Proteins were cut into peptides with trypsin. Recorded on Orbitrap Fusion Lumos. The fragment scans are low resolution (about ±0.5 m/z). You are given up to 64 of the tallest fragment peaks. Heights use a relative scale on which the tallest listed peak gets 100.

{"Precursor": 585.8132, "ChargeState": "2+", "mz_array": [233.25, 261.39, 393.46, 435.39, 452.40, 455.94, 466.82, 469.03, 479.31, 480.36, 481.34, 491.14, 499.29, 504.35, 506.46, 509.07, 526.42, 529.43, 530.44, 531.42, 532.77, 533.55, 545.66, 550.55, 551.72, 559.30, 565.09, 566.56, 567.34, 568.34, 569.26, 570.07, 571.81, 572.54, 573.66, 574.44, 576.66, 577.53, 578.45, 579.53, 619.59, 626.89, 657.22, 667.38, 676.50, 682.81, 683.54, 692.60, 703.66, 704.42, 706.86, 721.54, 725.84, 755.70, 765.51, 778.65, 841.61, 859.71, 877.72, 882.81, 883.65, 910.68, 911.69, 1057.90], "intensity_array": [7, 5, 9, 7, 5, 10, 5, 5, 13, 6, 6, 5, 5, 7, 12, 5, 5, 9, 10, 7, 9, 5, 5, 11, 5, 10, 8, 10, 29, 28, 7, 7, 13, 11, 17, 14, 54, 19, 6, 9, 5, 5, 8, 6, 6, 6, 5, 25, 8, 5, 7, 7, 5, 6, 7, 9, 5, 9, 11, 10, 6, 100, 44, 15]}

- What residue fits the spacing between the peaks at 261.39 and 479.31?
  The gap equals 217.92 and corresponds to tryptophan (W) with dioxidation, which has a residue mass of 218.07.

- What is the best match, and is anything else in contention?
  LFW[+31.9898]DALVFK
Confidence in the match: 0.90
Could also be: none in contention

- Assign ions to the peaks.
  y3: 393.46
y4: 506.46
y6: 692.60
y7: 910.68
y7++: 455.94
y8++: 529.43
b2: 261.39
b3: 479.31
b6: 778.65
b7: 877.72
b7-H2O: 859.71
a2: 233.25
precursor-H2O++: 576.66
y7 13C: 911.69

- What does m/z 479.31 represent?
  The peak at m/z 479.31 is the ion b3, which here means the first 3 residues (LFW), charge 1+.

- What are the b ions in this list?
  b2, b3, b6 and b7.